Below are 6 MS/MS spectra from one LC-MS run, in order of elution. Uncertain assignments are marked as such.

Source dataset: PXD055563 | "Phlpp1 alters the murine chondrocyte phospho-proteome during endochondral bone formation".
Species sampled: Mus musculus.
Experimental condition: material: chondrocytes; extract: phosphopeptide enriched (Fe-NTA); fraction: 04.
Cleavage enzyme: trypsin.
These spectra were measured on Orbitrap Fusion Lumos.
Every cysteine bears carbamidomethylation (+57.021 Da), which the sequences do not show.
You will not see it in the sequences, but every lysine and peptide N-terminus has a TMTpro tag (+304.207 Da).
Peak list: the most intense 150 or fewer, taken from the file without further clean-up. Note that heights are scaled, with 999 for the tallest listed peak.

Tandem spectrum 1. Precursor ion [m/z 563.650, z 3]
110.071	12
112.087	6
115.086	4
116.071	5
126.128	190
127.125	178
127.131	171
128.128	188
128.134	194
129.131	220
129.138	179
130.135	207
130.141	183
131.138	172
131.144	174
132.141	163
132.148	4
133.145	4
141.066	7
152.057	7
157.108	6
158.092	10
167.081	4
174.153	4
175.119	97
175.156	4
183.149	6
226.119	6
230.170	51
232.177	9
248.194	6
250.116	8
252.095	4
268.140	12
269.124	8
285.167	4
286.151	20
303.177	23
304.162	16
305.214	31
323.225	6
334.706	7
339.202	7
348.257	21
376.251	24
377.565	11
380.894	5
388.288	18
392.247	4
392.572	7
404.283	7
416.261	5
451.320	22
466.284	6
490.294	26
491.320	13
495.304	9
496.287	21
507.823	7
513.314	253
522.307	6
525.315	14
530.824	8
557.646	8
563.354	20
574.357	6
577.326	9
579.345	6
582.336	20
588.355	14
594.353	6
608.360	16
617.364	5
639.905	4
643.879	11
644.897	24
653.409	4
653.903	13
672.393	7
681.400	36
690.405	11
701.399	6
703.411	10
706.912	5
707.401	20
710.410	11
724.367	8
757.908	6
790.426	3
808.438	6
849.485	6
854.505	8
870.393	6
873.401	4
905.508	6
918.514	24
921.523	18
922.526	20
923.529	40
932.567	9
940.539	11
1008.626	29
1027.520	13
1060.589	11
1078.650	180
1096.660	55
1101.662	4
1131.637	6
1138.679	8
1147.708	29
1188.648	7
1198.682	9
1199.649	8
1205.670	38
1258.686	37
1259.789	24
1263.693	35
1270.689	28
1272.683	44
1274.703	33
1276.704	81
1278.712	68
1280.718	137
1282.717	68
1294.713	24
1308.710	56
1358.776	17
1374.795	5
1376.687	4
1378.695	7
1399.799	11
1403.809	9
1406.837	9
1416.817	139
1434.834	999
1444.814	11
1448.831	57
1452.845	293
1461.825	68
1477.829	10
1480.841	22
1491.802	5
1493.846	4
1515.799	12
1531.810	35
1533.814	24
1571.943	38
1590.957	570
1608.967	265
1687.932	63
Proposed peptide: ANSKS[Phospho]PLQR (probable); ANS[Phospho]KSPLQR (unlikely)
The doubt is over which residue is modified.
Explained intensity: 42% | Protein: CBY1-interacting BAR domain-containing protein 1 (Cibar1, Q8BP22) | Organism: Mus musculus | Residues the ladder does not order: K4-S5
Fragment matches for the first candidate:
mz,ion
112.087,R-NH3 immonium
126.128,tag reporter
127.125,tag reporter
127.131,tag reporter
128.128,tag reporter
128.134,tag reporter
129.131,tag reporter
129.138,tag reporter
130.135,tag reporter
130.141,tag reporter
131.138,tag reporter
131.144,tag reporter
132.141,tag reporter
132.148,tag reporter
133.145,tag reporter
157.108,y1-H2O
158.092,y1-NH3
175.119,y1
285.167,y2-H2O
286.151,y2-NH3
303.177,y2
305.214,whole tag
348.257,a1
376.251,b1
416.261,y3
490.294,b2
495.304,y4-H2O
496.287,y4-NH3
507.823,y6-H3PO4^2
513.314,y4
557.646,precursor-H2O^3
577.326,b3
582.336,y5-H3PO4
588.355,b6-H3PO4^2
608.360,y8-H3PO4^2
644.897,b7-H3PO4^2
757.908,b8^2
1078.650,b5-H3PO4
1101.662,y7-H3PO4
1199.649,y7

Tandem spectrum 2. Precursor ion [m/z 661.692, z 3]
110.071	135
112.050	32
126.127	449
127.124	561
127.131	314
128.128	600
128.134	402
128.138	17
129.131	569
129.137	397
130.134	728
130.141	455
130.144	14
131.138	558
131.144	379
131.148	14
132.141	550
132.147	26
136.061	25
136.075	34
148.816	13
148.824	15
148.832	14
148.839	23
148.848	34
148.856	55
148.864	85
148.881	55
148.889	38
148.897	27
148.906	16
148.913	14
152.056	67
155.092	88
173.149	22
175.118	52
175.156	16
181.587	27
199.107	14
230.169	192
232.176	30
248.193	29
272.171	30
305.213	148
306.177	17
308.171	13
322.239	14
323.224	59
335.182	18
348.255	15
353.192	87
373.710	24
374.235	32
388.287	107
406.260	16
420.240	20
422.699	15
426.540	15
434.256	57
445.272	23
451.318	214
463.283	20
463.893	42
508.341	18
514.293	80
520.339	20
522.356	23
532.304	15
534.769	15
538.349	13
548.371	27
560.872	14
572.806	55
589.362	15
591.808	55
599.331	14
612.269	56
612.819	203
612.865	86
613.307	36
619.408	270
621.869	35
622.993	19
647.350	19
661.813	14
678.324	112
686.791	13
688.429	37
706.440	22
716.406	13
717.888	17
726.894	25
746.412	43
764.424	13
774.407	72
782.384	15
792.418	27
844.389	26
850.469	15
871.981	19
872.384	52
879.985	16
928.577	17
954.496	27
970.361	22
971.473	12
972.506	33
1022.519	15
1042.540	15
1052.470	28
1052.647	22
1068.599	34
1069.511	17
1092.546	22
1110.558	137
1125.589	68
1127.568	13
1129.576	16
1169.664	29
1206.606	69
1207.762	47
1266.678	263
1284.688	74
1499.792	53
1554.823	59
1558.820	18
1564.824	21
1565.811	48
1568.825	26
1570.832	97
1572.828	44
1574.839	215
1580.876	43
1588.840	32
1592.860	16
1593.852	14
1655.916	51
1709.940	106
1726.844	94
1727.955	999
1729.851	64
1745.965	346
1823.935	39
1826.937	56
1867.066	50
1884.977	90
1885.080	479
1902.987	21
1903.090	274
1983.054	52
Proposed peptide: EEDS[Phospho]KSPAK (likely); EEDSKS[Phospho]PAK (unlikely)
The doubt is over which residue is modified.
Protein: 182 kDa tankyrase-1-binding protein (Tnks1bp1, P58871) | Organism: Mus musculus
Fragment matches for the first candidate:
mz,ion
126.127,tag reporter
127.124,tag reporter
127.131,tag reporter
128.128,tag reporter
128.134,tag reporter
128.138,tag reporter
129.131,tag reporter
129.137,tag reporter
130.134,tag reporter
130.141,tag reporter
130.144,tag reporter
131.138,tag reporter
131.144,tag reporter
131.148,tag reporter
132.141,tag reporter
132.147,tag reporter
305.213,whole tag
406.260,a1
434.256,b1
451.318,y1
522.356,y2
560.872,y5-H2O^2
619.408,y3
678.324,b3
688.429,y4-H2O
706.440,y4
717.888,b8-H3PO4^2
1207.762,y6-H3PO4
1266.678,b6-H3PO4
1983.054,precursor

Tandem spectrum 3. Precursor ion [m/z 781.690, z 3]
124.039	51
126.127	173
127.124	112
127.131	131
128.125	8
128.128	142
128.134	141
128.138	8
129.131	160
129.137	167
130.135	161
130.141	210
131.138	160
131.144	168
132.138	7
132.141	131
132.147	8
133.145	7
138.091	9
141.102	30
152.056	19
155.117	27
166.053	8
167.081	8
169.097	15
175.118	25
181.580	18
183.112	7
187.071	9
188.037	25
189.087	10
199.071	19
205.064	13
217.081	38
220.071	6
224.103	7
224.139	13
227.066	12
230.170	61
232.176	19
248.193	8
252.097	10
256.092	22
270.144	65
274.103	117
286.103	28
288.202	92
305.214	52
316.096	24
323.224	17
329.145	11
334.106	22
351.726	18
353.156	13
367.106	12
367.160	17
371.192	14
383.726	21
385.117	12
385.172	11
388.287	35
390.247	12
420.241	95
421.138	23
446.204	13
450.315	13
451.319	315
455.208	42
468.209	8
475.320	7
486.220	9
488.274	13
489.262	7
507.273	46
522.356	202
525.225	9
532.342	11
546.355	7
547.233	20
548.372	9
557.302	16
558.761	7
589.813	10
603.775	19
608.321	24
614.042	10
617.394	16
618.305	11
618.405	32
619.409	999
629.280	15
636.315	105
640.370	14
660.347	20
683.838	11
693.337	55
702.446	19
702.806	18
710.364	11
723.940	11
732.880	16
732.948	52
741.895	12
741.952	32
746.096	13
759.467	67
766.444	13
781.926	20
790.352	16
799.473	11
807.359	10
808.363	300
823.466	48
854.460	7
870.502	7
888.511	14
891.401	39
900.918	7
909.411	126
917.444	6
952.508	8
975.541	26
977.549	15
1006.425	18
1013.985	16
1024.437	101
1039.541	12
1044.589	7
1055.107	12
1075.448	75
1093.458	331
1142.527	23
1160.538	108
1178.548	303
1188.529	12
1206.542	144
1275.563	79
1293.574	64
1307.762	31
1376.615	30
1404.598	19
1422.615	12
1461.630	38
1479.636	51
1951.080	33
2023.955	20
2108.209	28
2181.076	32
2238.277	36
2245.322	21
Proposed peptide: DSEGDTDS[Phospho]ISEGM[Oxidation]PAK (confident)
Explained intensity: 72% | Protein: Beta-gamma crystallin domain containing 3 (Crybg3, A0A338P6N4) | Organism: Mus musculus | Residues the ladder does not order: S8-I9
Fragment matches:
mz,ion
126.127,tag reporter
127.124,tag reporter
127.131,tag reporter
128.125,tag reporter
128.128,tag reporter
128.134,tag reporter
128.138,tag reporter
129.131,tag reporter
129.137,tag reporter
130.135,tag reporter
130.141,tag reporter
131.138,tag reporter
131.144,tag reporter
132.138,tag reporter
132.141,tag reporter
132.147,tag reporter
133.145,tag reporter
141.102,internal PA-CO
169.097,internal PA
187.071,internal EG
189.087,internal SE-CO
199.071,internal SE-H2O
205.064,internal GM[Oxidation]
217.081,internal SE
256.092,internal SEG-H2O
274.103,internal SEG
305.214,whole tag
316.096,internal EGM[Oxidation]-H2O
334.106,internal EGM[Oxidation]
351.726,y4-CH4SO^2
383.726,y4^2
420.241,b1
421.138,internal SEGM[Oxidation]
451.319,y1
489.262,b2-H2O
507.273,b2
522.356,y2
608.321,a3
618.305,b3-H2O
619.409,y3
636.315,b3
693.337,b4
702.446,y4-CH4SO
759.467,y5-CH4SO
766.444,y4
790.352,b5-H2O
808.363,b5
823.466,y5
888.511,y6-CH4SO
891.401,b6-H2O
909.411,b6
952.508,y6
975.541,y7-CH4SO
1006.425,b7-H2O
1024.437,b7
1039.541,y7
1093.458,b8-H3PO4
1206.542,b9-H3PO4
1293.574,b10-H3PO4
1422.615,b11-H3PO4
1479.636,b12-H3PO4

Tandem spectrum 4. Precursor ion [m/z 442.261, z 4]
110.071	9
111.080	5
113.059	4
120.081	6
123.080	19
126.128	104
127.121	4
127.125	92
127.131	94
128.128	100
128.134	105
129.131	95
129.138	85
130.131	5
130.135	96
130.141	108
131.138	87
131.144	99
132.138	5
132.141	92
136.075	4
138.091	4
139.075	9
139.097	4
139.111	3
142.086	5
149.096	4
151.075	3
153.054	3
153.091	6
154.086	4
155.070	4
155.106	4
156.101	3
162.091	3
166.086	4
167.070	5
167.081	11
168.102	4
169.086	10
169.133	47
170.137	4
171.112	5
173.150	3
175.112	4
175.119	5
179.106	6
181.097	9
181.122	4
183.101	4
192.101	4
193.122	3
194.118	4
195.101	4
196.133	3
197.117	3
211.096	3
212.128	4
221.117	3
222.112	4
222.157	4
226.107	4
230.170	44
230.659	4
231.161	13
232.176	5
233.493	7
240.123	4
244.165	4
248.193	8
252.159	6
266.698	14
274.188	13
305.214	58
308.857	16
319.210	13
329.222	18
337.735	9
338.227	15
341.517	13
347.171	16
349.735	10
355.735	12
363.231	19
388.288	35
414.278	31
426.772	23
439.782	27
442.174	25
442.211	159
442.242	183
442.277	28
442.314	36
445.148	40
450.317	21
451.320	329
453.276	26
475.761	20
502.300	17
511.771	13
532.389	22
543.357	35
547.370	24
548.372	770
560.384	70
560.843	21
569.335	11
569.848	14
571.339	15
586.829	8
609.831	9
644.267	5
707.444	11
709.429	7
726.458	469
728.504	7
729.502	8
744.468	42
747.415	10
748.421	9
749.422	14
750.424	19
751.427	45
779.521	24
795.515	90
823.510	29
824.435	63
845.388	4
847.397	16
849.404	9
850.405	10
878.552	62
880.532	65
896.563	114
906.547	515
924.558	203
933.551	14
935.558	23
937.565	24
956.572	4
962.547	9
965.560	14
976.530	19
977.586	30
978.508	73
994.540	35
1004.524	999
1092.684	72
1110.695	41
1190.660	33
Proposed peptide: RVPS[Phospho]PTPVPK (likely); RVPSPT[Phospho]PVPK (unlikely)
The doubt is over which residue is modified.
Protein: Serine/arginine repetitive matrix protein 2 (Srrm2, Q8BTI8) | Organism: Mus musculus
Fragment matches for the first candidate:
mz,ion
126.128,tag reporter
127.121,tag reporter
127.125,tag reporter
127.131,tag reporter
128.128,tag reporter
128.134,tag reporter
129.131,tag reporter
129.138,tag reporter
130.131,tag reporter
130.135,tag reporter
130.141,tag reporter
131.138,tag reporter
131.144,tag reporter
132.138,tag reporter
132.141,tag reporter
231.161,b1^2
305.214,whole tag
329.222,b3^2
451.320,y1
511.771,b6^2
532.389,a2
543.357,b2-NH3
548.372,y2
560.384,b2
560.843,b8-H3PO4^2
609.831,b8^2
726.458,b4-H3PO4
823.510,b5-H3PO4
824.435,b4
924.558,b6-H3PO4
1004.524,b6-H2O

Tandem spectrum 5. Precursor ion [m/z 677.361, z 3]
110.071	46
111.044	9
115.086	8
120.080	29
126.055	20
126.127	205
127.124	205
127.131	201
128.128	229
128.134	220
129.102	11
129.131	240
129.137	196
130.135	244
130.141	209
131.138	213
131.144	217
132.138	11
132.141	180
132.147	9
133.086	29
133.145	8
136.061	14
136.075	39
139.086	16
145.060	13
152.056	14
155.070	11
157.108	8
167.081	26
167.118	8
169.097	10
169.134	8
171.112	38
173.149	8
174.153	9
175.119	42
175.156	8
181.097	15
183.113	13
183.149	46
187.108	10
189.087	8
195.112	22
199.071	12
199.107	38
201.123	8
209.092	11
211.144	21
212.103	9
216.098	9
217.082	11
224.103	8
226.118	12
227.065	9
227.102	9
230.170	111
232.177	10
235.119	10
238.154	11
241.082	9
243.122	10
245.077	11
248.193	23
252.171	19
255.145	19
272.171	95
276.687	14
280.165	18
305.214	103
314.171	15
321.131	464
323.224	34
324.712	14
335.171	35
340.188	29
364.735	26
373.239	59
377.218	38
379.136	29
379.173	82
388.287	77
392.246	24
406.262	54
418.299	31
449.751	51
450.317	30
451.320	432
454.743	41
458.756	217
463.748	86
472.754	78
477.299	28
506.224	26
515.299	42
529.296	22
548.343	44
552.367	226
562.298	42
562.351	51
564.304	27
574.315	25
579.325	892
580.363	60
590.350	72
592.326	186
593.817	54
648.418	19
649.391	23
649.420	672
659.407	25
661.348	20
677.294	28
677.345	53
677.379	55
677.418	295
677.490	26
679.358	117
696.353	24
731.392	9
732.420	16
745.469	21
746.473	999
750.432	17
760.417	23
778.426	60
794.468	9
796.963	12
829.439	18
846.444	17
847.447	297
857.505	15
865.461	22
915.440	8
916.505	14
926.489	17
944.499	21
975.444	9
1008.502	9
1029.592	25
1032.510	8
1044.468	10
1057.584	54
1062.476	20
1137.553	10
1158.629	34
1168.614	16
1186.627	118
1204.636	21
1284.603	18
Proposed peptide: TADSVS[Phospho]PLEPPTK (confident)
Explained intensity: 59% | Protein: Synergin gamma (Synrg, Q5SV85) | Organism: Mus musculus | Residues the ladder does not order: S6-E9
Fragment matches:
mz,ion
126.127,tag reporter
127.124,tag reporter
127.131,tag reporter
128.128,tag reporter
128.134,tag reporter
129.131,tag reporter
129.137,tag reporter
130.135,tag reporter
130.141,tag reporter
131.138,tag reporter
131.144,tag reporter
132.138,tag reporter
132.141,tag reporter
132.147,tag reporter
133.145,tag reporter
167.118,internal PP-CO
169.097,internal SV-H2O
171.112,internal PT-CO
181.097,internal PT-H2O
183.149,internal PL-CO
187.108,internal SV
195.112,internal PP
199.107,internal PT
209.092,internal EP-H2O
211.144,internal PL
227.102,internal EP
276.687,y2^2
305.214,whole tag
340.188,internal PLE
364.735,y4-H2O^2
406.262,b1
451.320,y1
477.299,b2
552.367,y2
574.315,b3-H2O
592.326,b3
649.420,y3
661.348,b4-H2O
679.358,b4
746.473,y4
750.432,a5
760.417,b5-H2O
778.426,b5
847.447,b6-H3PO4
857.505,y5-H2O
944.499,b7-H3PO4
1057.584,b8-H3PO4
1137.553,b8-H2O
1186.627,b9-H3PO4
1284.603,b9

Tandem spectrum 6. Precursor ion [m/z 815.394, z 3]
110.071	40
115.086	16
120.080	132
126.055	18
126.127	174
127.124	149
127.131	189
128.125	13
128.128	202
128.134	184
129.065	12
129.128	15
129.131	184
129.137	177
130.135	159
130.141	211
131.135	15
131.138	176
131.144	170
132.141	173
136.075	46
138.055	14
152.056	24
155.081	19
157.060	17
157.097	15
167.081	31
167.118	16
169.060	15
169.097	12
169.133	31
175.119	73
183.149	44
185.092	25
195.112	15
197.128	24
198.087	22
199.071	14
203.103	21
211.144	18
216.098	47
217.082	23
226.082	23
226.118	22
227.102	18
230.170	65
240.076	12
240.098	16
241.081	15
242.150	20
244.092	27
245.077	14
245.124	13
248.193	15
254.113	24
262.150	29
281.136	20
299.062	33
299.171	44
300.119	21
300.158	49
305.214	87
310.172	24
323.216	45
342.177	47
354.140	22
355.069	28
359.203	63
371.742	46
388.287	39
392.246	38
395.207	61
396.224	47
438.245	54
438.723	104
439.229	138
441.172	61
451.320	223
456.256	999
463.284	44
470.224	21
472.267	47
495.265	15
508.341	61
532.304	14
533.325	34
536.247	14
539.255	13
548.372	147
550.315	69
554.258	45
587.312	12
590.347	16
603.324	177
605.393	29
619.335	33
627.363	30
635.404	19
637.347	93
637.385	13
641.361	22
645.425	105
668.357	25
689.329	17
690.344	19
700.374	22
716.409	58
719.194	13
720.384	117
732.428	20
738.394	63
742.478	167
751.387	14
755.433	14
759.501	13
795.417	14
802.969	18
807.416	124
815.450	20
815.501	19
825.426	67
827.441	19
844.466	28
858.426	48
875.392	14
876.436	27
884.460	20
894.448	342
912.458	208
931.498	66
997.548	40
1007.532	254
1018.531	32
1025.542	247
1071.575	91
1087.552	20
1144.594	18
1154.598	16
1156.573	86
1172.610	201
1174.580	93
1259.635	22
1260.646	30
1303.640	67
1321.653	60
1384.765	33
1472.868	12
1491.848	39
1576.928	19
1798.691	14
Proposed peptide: SASSTSSLFSS[Phospho]SSQLFPPSR (probable); SASSTSSLFSSS[Phospho]SQLFPPSR (unlikely); SASSTSSLFS[Phospho]SSSQLFPPSR (unlikely)
The doubt is over which residue is modified.
Explained intensity: 69% | Protein: Pumilio homolog 2 (Pum2, Q80U58) | Organism: Mus musculus | Residues the ladder does not order: none
Fragment matches for the first candidate:
mz,ion
120.080,F immonium
126.127,tag reporter
127.124,tag reporter
127.131,tag reporter
128.125,tag reporter
128.128,tag reporter
128.134,tag reporter
129.128,tag reporter
129.131,tag reporter
129.137,tag reporter
130.135,tag reporter
130.141,tag reporter
131.135,tag reporter
131.138,tag reporter
131.144,tag reporter
132.141,tag reporter
157.097,internal PS-CO
167.081,internal PS-H2O
167.118,internal PP-CO
175.119,y1
185.092,internal PS
195.112,internal PP
198.087,internal SQ-H2O
216.098,internal SQ
242.150,internal QL
245.124,y2-NH3
262.150,y2
305.214,whole tag
342.177,y3-NH3
359.203,y3
392.246,b1
438.245,y4-H2O
439.229,y4-NH3
456.256,y4
463.284,b2
532.304,b3-H2O
550.315,b3
603.324,y5
619.335,b4-H2O
637.347,b4
716.409,y6
720.384,b5-H2O
738.394,b5
807.416,b6-H2O
825.426,b6
827.441,y7-NH3
844.466,y7
884.460,a7
894.448,b7-H2O
912.458,b7
931.498,y8
997.548,a8
1007.532,b8-H2O
1018.531,y9
1025.542,b8
1087.552,y10-H3PO4
1154.598,b9-H2O
1172.610,b9
1174.580,y11-H3PO4
1259.635,b10
1260.646,b10 isotope
1321.653,y12-H3PO4